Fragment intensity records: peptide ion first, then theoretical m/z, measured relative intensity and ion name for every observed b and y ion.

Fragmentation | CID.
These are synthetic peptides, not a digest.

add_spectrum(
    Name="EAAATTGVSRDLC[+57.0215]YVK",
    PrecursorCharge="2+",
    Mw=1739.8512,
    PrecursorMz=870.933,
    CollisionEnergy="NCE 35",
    ions={272.124: (3.6, "b3"), 343.161: (1.8, "b4"), 409.245: (17.9, "y3"), 444.209: (1.8, "b5"), 472.743: (1.8, "b10(2+)"), 530.257: (3.6, "b11(2+)"), 545.257: (3.6, "b6"), 569.275: (23.2, "y4"), 570.298: (7.1, "y9(2+)"), 586.799: (5.4, "b12(2+)"), 598.808: (3.6, "y10(2+)"), 602.278: (3.6, "b7"), 649.332: (10.7, "y11(2+)"), 666.814: (17.9, "b13(2+)"), 682.359: (75.0, "y5"), 699.856: (12.5, "y12(2+)"), 701.346: (3.6, "b8"), 735.375: (14.3, "y13(2+)"), 748.346: (17.9, "b14(2+)"), 770.893: (19.6, "y14(2+)"), 788.378: (10.7, "b9"), 797.386: (17.9, "y6"), 806.412: (51.8, "y15(2+)"), 944.480: (12.5, "b10"), 953.487: (8.9, "y7"), 1040.519: (37.5, "y8"), 1059.506: (100.0, "b11"), 1139.588: (10.7, "y9"), 1172.591: (39.3, "b12"), 1196.609: (37.5, "y10"), 1297.657: (28.6, "y11"), 1332.621: (35.7, "b13"), 1398.705: (19.6, "y12"), 1469.742: (5.4, "y13"), 1495.685: (41.1, "b14"), 1594.753: (48.2, "b15")}
)

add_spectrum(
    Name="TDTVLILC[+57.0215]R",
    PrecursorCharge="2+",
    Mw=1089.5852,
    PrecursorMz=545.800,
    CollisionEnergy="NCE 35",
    ions={175.119: (5.0, "y1"), 217.082: (9.0, "b2"), 318.130: (12.0, "b3"), 335.150: (45.0, "y2"), 417.198: (22.0, "b4"), 437.763: (8.0, "y7(2+)"), 448.234: (88.0, "y3"), 495.276: (1.0, "y8(2+)"), 530.282: (37.0, "b5"), 561.318: (80.0, "y4"), 643.366: (53.0, "b6"), 674.402: (100.0, "y5"), 756.450: (28.0, "b7"), 773.470: (18.0, "y6"), 874.518: (27.0, "y7"), 916.481: (9.0, "b8")}
)

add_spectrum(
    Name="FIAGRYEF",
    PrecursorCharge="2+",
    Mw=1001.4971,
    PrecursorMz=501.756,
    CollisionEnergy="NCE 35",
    ions={166.086: (7.0, "y1"), 261.160: (30.0, "b2"), 332.197: (5.0, "b3"), 336.161: (1.0, "y5(2+)"), 354.695: (1.0, "b6(2+)"), 371.680: (3.0, "y6(2+)"), 389.218: (2.0, "b4"), 419.216: (14.0, "b7(2+)"), 428.222: (76.0, "y7(2+)"), 458.192: (2.0, "y3"), 545.319: (2.0, "b5"), 671.315: (10.0, "y5"), 708.383: (2.0, "b6"), 742.352: (100.0, "y6"), 837.425: (12.0, "b7"), 855.436: (2.0, "y7")}
)

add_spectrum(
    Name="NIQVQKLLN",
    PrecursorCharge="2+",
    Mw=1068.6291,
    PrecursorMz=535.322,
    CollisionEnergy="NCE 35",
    ions={228.134: (18.9, "b2"), 246.145: (6.3, "y2"), 356.193: (32.6, "b3"), 359.229: (6.3, "y3"), 412.753: (47.4, "b7(2+)"), 421.758: (12.6, "y7(2+)"), 455.261: (48.4, "b4"), 469.295: (100.0, "b8(2+)"), 478.300: (22.1, "y8(2+)"), 487.324: (13.7, "y4"), 583.320: (12.6, "b5"), 615.382: (15.8, "y5"), 711.415: (9.5, "b6"), 714.451: (15.8, "y6"), 824.499: (50.5, "b7"), 842.509: (35.8, "y7"), 937.583: (31.6, "b8")}
)